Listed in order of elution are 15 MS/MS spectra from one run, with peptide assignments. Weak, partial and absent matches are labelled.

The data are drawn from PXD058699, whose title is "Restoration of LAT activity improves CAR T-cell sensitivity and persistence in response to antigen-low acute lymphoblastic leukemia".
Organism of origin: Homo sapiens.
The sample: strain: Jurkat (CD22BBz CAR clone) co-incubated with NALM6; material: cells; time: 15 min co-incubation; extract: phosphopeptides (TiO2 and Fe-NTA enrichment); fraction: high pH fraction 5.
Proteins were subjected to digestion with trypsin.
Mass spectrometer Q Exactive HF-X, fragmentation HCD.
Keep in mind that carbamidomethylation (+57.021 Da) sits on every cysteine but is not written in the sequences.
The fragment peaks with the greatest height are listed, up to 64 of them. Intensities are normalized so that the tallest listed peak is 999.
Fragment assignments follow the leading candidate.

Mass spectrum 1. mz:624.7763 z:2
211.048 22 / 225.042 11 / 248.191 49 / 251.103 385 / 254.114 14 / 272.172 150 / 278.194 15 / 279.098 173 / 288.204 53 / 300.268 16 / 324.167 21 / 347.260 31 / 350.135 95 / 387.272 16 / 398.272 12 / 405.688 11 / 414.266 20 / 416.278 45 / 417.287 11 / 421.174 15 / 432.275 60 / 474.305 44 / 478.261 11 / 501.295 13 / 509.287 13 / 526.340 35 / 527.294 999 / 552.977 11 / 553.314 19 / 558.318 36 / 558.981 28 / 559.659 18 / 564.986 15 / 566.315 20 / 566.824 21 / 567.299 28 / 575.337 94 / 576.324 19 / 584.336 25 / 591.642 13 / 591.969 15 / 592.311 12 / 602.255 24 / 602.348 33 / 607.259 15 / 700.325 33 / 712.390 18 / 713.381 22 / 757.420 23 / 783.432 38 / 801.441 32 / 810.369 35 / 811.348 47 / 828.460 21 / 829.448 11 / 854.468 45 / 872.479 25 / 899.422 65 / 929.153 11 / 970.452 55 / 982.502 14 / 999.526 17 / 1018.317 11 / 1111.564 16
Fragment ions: 248.191 y2 +PK(+4), 432.275 y4 +PS, 700.325 y6 +TS(ph), 899.422 y8 +AQ, 970.452 y9 +A, 279.098 b2 +DY, 350.135 b3 +A, 421.174 b4 +A, 414.266 y4-18, 501.295 y5-98, 602.348 y6-98, 810.369 y7-18, 811.348 y7-17, 405.688 y7-18^2, 801.441 y8-98, 872.479 y9-98, 251.103 a2
Likeliest peptide: DYAAQTS(ph)PSPK(+4)
Estimated probability: 0.90
Lower-ranked matches: DYAAQT(ph)SPSPK(+4), 0.05
Positional isomers that this scan does not fully resolve.
Mass error: +0.6 ppm
Bond coverage: 6 of 10

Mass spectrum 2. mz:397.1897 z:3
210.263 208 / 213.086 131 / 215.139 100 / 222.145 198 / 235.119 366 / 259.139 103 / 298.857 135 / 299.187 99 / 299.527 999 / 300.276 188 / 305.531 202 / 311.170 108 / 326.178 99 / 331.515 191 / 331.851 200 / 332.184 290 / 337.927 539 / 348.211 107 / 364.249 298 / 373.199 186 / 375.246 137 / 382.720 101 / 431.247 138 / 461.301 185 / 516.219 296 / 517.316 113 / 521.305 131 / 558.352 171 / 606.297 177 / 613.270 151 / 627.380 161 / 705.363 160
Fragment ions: 364.249 y4, 461.301 y5 +P, 558.352 y6 +P, 627.380 y7-98, 382.720 y8-98^2, 431.247 y9-98^2, 213.086 b2-18
Likeliest peptide: ETPHS(ph)PPGGVK(+4)
Estimated probability: 0.80
Lower-ranked matches: another sequence or form, 0.20

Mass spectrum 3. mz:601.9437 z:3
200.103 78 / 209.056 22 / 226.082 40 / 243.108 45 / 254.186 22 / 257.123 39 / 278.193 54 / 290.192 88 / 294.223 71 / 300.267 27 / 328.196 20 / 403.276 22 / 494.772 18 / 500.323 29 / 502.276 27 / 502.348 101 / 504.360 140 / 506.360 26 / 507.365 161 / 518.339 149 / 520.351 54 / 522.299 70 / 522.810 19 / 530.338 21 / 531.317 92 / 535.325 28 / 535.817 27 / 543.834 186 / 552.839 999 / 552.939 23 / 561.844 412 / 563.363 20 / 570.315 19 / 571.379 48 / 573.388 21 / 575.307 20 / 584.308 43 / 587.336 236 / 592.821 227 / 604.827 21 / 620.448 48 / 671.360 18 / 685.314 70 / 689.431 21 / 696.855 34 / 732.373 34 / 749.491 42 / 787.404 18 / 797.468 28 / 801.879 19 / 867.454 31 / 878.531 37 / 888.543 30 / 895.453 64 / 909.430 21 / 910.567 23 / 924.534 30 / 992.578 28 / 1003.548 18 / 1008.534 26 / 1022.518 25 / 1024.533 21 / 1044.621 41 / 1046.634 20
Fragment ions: 278.193 y2 +PR(+6), 507.365 y4 +PK(+4), 254.186 y4^2, 620.448 y5 +L, 749.491 y6 +E, 878.531 y7 +E, 992.578 y8 +N, 604.827 y10^2 +SE, 243.108 b2 +NQ, 696.855 y12-98^2, 732.373 y13-98^2, 226.082 b2-17
Likeliest peptide: NQAS(ph)DSENEELPK(+4)PR(+6)
Estimated probability: 0.85
Lower-ranked matches: another sequence or form, 0.15
Mass error: +0.6 ppm
Bond coverage: 8 of 14

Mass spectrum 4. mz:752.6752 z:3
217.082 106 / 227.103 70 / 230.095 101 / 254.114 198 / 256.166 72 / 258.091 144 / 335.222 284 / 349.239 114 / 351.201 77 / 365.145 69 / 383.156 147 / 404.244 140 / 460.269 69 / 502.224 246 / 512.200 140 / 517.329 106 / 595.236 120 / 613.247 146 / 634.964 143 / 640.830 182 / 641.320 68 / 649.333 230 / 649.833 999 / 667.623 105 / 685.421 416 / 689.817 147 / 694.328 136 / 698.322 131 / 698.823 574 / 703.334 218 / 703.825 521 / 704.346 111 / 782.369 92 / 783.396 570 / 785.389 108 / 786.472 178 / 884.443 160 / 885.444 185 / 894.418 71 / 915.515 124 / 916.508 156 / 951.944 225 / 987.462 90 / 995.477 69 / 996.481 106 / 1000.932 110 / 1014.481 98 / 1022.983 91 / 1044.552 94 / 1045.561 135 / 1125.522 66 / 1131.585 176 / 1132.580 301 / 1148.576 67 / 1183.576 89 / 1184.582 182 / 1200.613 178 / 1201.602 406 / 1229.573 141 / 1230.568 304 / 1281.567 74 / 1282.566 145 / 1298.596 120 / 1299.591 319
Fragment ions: 349.239 y3 +PTK(+4), 1000.932 y17^2, 667.623 y17^3, 256.166 b3 +IAA, 460.269 y4-18, 704.346 y6-18, 782.369 y14-98^2, 951.944 y17-98^2, 987.462 y18-98^2, 1022.983 y19-98^2
Likeliest peptide: IAAPELHK(+4)GDSDS(ph)EEDEPTK(+4)
Estimated probability: 0.45
Lower-ranked matches: IAAPELHK(+4)GDS(ph)DSEEDEPTK(+4), 0.40; another sequence or form, 0.15
Positional isomers that this scan does not fully resolve.

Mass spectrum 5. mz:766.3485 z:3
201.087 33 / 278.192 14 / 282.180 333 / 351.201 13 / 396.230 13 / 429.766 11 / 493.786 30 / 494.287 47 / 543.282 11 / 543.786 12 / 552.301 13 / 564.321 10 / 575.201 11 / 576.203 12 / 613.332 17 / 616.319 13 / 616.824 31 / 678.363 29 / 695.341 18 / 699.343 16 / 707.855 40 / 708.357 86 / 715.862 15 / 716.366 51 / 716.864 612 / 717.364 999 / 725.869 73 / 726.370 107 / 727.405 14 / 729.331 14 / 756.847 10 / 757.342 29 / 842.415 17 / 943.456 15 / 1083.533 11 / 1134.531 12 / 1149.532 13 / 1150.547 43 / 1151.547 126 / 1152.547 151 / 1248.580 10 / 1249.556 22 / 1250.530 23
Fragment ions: 396.230 y3 +NTR(+6), 564.321 y5-98, 678.363 y6-98, 943.456 y16-98^2
Likeliest peptide: AIEPQK(+4)EEADENYNS(ph)VNTR(+6)
Estimated probability: 0.60
Lower-ranked matches: another sequence or form, 0.40

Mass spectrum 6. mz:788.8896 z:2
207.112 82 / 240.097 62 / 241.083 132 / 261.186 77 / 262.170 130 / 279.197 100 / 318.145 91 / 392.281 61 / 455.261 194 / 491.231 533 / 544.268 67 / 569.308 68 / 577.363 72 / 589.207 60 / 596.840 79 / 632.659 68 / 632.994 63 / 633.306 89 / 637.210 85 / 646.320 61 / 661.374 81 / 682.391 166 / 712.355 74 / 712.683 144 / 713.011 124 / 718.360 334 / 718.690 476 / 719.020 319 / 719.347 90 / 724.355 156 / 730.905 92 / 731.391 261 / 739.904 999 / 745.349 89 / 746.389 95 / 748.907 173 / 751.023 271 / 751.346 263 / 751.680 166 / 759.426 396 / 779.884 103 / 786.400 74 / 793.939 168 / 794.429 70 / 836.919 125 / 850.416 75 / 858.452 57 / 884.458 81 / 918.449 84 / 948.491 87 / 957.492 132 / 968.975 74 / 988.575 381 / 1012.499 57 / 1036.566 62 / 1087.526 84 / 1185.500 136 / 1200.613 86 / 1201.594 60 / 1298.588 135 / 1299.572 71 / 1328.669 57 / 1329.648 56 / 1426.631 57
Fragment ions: 279.197 y2 +QK(+4), 392.281 y3 +L, 577.363 y6 +GGA, 988.575 y11, 589.207 b5, 1185.500 b13, 1298.588 b14 +L, 1426.631 b15 +Q, 261.186 y2-18, 262.170 y2-17, 682.391 y15-98^2, 491.231 b5-98, 1087.526 b13-98, 544.268 b13-98^2, 1200.613 b14-98, 1328.669 b15-98, 739.904 parent-98^2, 779.884 parent-18^2
Likeliest peptide: DSR(+6)GS(ph)PGGSLGGALQK(+4)
Estimated probability: 0.80
Lower-ranked matches: DS(ph)R(+6)GSPGGSLGGALQK(+4), 0.10
Positional isomers that this scan does not fully resolve.

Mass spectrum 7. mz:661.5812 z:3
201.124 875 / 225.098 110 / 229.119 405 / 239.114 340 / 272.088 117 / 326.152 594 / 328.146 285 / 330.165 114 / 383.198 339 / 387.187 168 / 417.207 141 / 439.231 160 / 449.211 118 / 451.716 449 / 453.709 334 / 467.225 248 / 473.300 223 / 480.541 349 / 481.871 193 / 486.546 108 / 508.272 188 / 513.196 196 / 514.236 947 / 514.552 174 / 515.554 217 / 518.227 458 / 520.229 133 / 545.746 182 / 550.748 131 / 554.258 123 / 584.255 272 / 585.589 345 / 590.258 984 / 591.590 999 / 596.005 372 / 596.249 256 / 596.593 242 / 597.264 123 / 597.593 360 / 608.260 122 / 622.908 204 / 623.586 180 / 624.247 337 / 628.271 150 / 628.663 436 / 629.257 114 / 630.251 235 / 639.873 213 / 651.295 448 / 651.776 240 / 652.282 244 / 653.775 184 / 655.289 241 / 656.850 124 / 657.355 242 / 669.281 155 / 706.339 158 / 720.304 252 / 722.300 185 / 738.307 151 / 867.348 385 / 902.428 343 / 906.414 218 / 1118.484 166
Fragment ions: 383.198 y3 +SDR(+6), 514.236 y4 +M, 651.295 y5 +H, 326.152 y5^2, 229.119 b2 +DL, 330.165 b3 +T, 467.225 b4 +H, 554.258 b5 +S, 669.281 b6 +D, 417.207 y7-98^2, 449.211 b4-18, 738.307 b7-18, 867.348 b8-18, 201.124 a2, 439.231 a4
Likeliest peptide: DLTHSDSES(ph)S(ph)LHMSDR(+6)
Estimated probability: 0.55
Lower-ranked matches: DLTHSDS(ph)ESS(ph)LHMSDR(+6), 0.35; DLTHSDS(ph)ES(ph)SLHMSDR(+6), 0.05
Positional isomers that this scan does not fully resolve.

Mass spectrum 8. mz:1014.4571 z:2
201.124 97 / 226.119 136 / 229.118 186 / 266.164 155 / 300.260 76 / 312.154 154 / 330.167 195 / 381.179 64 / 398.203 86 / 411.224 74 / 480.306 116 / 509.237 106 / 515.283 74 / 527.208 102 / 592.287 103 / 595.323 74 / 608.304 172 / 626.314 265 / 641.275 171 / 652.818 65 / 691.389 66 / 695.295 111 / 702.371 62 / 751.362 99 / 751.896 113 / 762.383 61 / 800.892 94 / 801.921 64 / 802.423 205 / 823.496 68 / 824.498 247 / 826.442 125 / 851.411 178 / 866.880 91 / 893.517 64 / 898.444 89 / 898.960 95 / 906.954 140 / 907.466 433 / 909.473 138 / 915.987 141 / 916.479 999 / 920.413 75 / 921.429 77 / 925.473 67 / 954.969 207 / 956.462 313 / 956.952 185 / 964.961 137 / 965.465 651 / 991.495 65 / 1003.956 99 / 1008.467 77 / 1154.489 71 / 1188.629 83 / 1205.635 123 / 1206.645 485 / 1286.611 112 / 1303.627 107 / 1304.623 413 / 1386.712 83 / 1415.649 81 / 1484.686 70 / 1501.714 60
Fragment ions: 266.164 y2 +DK(+4), 480.306 y4 +TI, 595.323 y5 +D, 824.498 y7 +PK(+4), 991.495 y8 +S(ph), 1304.623 y11 +PSE, 652.818 y11^2, 229.118 b2 +VE, 330.167 b3 +T, 893.517 y8-98, 1206.645 y11-98, 1286.611 y11-18, 1415.649 y12-17, 1501.714 y13-98, 751.362 y13-98^2, 800.892 y14-98^2, 851.411 y15-98^2, 312.154 b3-18, 411.224 b4-18, 626.314 b6-98, 201.124 a2, 965.465 parent-98^2, 226.119 int. QP
Likeliest peptide: VETVS(ph)QPSES(ph)PK(+4)DTIDK(+4)
Estimated probability: 0.99
Mass error: +0.4 ppm
Bond coverage: 8 of 16

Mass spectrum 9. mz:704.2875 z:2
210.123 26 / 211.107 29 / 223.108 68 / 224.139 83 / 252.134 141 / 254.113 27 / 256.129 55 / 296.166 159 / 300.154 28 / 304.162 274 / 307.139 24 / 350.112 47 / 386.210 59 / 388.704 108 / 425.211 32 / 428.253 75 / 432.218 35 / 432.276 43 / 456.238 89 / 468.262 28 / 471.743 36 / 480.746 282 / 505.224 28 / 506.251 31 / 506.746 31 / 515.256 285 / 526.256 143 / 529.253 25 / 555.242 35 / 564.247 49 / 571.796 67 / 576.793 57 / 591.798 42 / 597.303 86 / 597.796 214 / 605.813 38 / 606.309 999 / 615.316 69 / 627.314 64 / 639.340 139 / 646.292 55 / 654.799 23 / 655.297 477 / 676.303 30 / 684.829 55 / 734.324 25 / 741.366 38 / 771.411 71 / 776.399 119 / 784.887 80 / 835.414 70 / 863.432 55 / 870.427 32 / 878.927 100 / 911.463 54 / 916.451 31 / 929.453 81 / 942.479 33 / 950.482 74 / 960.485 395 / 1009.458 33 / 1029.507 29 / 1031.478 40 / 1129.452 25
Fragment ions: 296.166 y2 +DR(+6), 425.211 y3 +E, 526.256 y4 +T, 639.340 y5 +L, 776.399 y6 +H, 388.704 y6^2, 863.432 y7 +S, 432.218 y7^2, 960.485 y8 +P, 480.746 y8^2, 564.247 y9^2 +S(ph), 942.479 y8-18, 471.743 y8-18^2, 1029.507 y9-98, 515.256 y9-98^2, 555.242 y9-18^2, 571.796 y10-98^2, 350.112 b3-98, 1129.452 b10-98, 655.297 parent-98^2
Likeliest peptide: S(ph)LS(ph)PSHLTEDR(+6)
Estimated probability: 0.99
Mass error: +2.0 ppm
Bond coverage: 8 of 10

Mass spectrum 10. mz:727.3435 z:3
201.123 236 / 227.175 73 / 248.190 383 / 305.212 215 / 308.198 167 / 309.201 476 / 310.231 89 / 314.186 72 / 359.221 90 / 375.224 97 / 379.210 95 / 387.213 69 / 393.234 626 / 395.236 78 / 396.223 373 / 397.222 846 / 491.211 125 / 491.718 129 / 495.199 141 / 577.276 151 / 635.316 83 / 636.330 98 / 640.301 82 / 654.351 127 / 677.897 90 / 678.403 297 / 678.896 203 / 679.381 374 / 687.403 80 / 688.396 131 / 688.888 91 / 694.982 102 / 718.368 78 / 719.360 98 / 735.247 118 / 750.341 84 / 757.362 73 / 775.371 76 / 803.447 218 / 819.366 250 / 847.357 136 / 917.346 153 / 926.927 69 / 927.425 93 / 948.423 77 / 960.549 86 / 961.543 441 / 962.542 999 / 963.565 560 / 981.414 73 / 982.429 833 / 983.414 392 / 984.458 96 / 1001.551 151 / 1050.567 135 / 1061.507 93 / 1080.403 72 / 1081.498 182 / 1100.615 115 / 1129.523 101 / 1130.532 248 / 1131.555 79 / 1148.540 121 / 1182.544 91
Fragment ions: 248.190 y2 +PK(+4), 635.316 y5 +EEE, 750.341 y6 +D, 917.346 y7 +S(ph), 1080.403 y8 +Y, 227.175 b2 +LL, 803.447 b7, 1001.551 b9 +PT, 1100.615 b10 +V, 359.221 y3-18, 819.366 y7-98, 982.429 y8-98, 491.718 y8-98^2, 1081.498 y9-98, 1182.544 y10-98, 640.301 y11-98^2
Likeliest peptide: LLK(+4)EGEEPTVYS(ph)DEEEPK(+4)
Estimated probability: 0.99
Mass error: +1.2 ppm
Bond coverage: 8 of 17

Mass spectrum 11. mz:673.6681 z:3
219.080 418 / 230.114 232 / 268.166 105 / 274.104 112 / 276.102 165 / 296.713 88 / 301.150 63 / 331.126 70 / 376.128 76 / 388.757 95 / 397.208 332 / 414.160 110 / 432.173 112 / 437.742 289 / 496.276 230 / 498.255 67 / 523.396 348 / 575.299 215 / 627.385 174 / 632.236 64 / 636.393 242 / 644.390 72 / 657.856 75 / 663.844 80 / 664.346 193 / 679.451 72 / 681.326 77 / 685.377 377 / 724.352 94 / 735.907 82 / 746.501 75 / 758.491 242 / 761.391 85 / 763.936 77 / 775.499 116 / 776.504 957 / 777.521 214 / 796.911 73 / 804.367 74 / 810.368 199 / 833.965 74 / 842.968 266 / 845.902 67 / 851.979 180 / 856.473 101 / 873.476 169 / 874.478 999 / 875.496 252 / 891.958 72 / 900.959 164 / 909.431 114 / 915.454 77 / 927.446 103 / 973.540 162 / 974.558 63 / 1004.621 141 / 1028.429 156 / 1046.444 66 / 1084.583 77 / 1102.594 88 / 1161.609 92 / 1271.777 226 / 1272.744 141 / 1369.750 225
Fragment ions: 523.396 y4, 874.478 y7 +PSS(ph), 437.742 y7^2, 973.540 y8 +V, 1102.594 y9 +E, 1369.750 y12 +PGL, 685.377 y12^2, 735.907 y13^2 +T, 900.959 y17^2, 219.080 b2 +SM, 276.102 b3 +G, 1046.444 b11, 296.713 y5-98^2, 679.451 y6-98, 776.504 y7-98, 856.473 y7-18, 388.757 y7-98^2, 1004.621 y9-98, 1084.583 y9-18, 1271.777 y12-98, 636.393 y12-98^2, 851.979 y17-98^2, 891.958 y17-18^2, 632.236 b7-18, 1028.429 b11-18, 268.166 int. PGL, 274.104 int. TGD, 331.126 int. GTGD, 397.208 int. PGLE, 496.276 int. PGLEV, 724.352 int. PSS(ph)PLR(+6)
Likeliest peptide: SMGTGDTPGLEVPSS(ph)PLR(+6)K(+4)
Estimated probability: 0.98
Mass error: +1.8 ppm
Bond coverage: 8 of 18

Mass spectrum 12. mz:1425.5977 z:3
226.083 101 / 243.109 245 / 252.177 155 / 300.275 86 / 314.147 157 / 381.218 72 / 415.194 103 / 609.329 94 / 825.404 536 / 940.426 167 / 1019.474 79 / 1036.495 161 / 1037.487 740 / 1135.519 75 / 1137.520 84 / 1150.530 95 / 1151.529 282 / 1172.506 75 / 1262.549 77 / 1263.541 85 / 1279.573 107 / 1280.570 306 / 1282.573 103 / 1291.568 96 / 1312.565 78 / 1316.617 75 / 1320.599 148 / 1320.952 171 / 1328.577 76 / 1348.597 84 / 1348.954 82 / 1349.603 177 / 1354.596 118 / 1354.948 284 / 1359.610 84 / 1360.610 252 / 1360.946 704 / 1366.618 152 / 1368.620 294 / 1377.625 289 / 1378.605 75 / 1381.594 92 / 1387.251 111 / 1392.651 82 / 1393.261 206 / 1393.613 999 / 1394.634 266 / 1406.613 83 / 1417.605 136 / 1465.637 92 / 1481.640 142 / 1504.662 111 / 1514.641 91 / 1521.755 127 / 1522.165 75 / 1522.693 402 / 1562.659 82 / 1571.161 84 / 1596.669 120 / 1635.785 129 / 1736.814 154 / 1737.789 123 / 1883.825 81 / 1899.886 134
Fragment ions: 252.177 y2 +AR(+6), 381.218 y3 +E, 609.329 y5 +EV, 825.404 y7 +SE, 1036.495 y9 +PN, 1150.530 y10 +N, 1279.573 y11 +E, 1392.651 y12 +L, 243.109 b2 +NQ, 314.147 b3 +A, 415.194 b4 +T, 1137.520 b11, 1366.618 b13 +ND, 1481.640 b14 +D, 1596.669 b15 +D, 1019.474 y9-17, 1262.549 y11-17, 1504.662 y13-17, 226.083 b2-17, 1348.597 b13-18, 1328.577 b24-98^2, 1571.161 b28-98^2
Likeliest peptide: NQATSATSEK(+4)DNDDDQS(ph)DK(+4)GTYT(ph)IELENPNSEEVEAR(+6)
Estimated probability: 0.25
Lower-ranked matches: NQATSATSEK(+4)DNDDDQS(ph)DK(+4)GT(ph)YTIELENPNSEEVEAR(+6), 0.20; NQATSATSEK(+4)DNDDDQSDK(+4)GT(ph)YT(ph)IELENPNSEEVEAR(+6), 0.10; NQATSATSEK(+4)DNDDDQS(ph)DK(+4)GTY(ph)TIELENPNSEEVEAR(+6), 0.10; another sequence or form, 0.35
Positional isomers that this scan does not fully resolve.

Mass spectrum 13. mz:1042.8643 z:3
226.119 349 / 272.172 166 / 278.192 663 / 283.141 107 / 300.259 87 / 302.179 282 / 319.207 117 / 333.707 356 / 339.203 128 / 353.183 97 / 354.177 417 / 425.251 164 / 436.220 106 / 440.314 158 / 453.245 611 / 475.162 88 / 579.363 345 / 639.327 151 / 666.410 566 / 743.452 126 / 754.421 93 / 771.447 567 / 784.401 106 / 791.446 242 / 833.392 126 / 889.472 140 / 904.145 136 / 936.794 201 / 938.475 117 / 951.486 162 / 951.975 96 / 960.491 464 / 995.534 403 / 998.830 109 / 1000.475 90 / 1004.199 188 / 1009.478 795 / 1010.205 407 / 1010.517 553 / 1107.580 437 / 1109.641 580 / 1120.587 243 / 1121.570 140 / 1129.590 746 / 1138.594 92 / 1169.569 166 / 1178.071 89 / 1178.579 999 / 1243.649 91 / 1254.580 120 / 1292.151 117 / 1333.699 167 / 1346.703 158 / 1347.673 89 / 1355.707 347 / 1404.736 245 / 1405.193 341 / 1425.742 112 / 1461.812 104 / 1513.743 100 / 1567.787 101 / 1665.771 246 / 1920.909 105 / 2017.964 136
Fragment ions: 278.192 y2 +PR(+6), 440.314 y3 +R(+6), 666.410 y5 +PE, 333.707 y5^2, 1665.771 y14, 833.392 y14^2, 1920.909 y17 +PSA, 2017.964 y18 +P, 1009.478 y18^2, 1178.579 y21^2 +PQL, 1292.151 y24^2 +GAV, 936.794 y26^3 +PQ, 998.830 y27^3 +W, 319.207 b2 +K(+4)W, 771.447 b7, 1109.641 b10 +PQL, 1461.812 b14, 1567.787 y14-98, 784.401 y14-98^2, 960.491 y18-98^2, 1000.475 y18-18^2, 1129.590 y21-98^2, 1169.569 y21-18^2, 1355.707 y26-98^2, 302.179 b2-17, 754.421 b7-17, 743.452 a7, 1010.205 parent-98^3, 226.119 int. PQ, 283.141 int. PQG, 339.203 int. PQL, 353.183 int. PPSA, 354.177 int. PQGA, 453.245 int. PQGAV
Likeliest peptide: K(+4)WPQGAVPQLPPSAPATSEMTTT(ph)PER(+6)PR(+6)
Estimated probability: 0.55
Lower-ranked matches: K(+4)WPQGAVPQLPPSAPATS(ph)EMTTTPER(+6)PR(+6), 0.15; K(+4)WPQGAVPQLPPSAPATSEMT(ph)TTPER(+6)PR(+6), 0.05; K(+4)WPQGAVPQLPPSAPAT(ph)SEMTTTPER(+6)PR(+6), 0.05; another sequence or form, 0.20
Positional isomers that this scan does not fully resolve.

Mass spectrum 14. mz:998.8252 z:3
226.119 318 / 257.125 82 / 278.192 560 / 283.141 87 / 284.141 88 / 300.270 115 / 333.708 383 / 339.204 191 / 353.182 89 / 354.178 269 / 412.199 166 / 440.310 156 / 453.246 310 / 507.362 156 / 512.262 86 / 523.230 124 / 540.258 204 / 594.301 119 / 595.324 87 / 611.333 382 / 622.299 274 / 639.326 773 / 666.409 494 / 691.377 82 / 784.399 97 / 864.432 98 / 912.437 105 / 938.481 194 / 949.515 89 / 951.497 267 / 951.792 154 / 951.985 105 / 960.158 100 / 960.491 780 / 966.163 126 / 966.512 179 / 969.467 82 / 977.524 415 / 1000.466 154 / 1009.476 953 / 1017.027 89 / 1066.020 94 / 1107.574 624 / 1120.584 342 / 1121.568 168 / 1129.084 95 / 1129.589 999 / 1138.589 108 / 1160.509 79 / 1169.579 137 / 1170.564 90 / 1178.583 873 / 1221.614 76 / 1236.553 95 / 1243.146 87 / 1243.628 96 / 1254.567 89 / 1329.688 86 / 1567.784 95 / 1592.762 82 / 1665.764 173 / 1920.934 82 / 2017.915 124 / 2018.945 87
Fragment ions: 278.192 y2 +PR(+6), 440.310 y3 +R(+6), 666.409 y5 +PE, 333.708 y5^2, 1665.764 y14, 912.437 y16^2 +SA, 2017.915 y18 +PP, 1009.476 y18^2, 1066.020 y19^2 +L, 1178.583 y21^2 +PQ, 284.141 b2 +WP, 412.199 b3 +Q, 540.258 b5 +GA, 639.326 b6 +V, 864.432 b8 +PQ, 977.524 b9 +L, 1329.688 b13, 1567.784 y14-98, 784.399 y14-98^2, 1000.466 y18-18^2, 1017.027 y19-98^2, 1129.589 y21-98^2, 1169.579 y21-18^2, 1243.146 y24-98^2, 523.230 b5-17, 622.299 b6-17, 960.491 b9-17, 512.262 a5, 611.333 a6, 966.163 parent-98^3, 226.119 int. PQ, 257.125 int. QGA, 283.141 int. PQG, 339.204 int. PQL, 353.182 int. PPSA, 354.178 int. PQGA, 453.246 int. PQGAV
Likeliest peptide: WPQGAVPQLPPSAPATSEMTTT(ph)PER(+6)PR(+6)
Estimated probability: 0.50
Lower-ranked matches: WPQGAVPQLPPSAPATS(ph)EMTTTPER(+6)PR(+6), 0.15; WPQGAVPQLPPSAPATSEMT(ph)TTPER(+6)PR(+6), 0.10; WPQGAVPQLPPSAPAT(ph)SEMTTTPER(+6)PR(+6), 0.05; another sequence or form, 0.20
Positional isomers that this scan does not fully resolve.

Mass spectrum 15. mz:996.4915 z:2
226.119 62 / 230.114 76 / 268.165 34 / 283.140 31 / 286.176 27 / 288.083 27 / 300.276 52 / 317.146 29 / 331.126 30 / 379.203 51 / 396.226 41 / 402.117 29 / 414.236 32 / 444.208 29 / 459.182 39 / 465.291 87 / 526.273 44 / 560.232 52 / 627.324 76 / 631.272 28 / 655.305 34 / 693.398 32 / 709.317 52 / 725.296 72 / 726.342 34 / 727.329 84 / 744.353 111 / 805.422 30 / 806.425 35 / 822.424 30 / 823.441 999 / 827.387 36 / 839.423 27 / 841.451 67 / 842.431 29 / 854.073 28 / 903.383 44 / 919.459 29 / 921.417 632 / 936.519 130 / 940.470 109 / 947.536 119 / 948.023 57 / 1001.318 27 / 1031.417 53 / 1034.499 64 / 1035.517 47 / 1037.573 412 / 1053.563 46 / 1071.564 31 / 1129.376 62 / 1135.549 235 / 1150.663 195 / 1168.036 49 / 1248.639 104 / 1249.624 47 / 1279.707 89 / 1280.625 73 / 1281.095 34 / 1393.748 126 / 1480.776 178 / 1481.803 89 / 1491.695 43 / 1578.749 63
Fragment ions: 725.296 y5, 921.417 y7 +PV, 1034.499 y8 +I, 1135.549 y9 +T, 1248.639 y10 +I, 1578.749 y13 +SNE, 286.176 b3 +LAT, 414.236 b4 +Q, 744.353 b7 +SNE, 1071.564 b10 +ITI, 379.203 y3-98, 526.273 y4-98, 627.324 y5-98, 823.441 y7-98, 936.519 y8-98, 1037.573 y9-98, 1150.663 y10-98, 1279.707 y11-98, 1393.748 y12-98, 1480.776 y13-98, 268.165 b3-18, 396.226 b4-18, 726.342 b7-18, 727.329 b7-17, 839.423 b8-18, 940.470 b9-18, 1053.563 b10-18, 230.114 int. TQ, 317.146 int. TQS, 331.126 int. SNE, 444.208 int. SNEI, 459.182 int. QSNE
Likeliest peptide: LATQSNEITIPVTFES(ph)R(+6)
Estimated probability: 0.99
Mass error: -1.2 ppm
Bond coverage: 7 of 16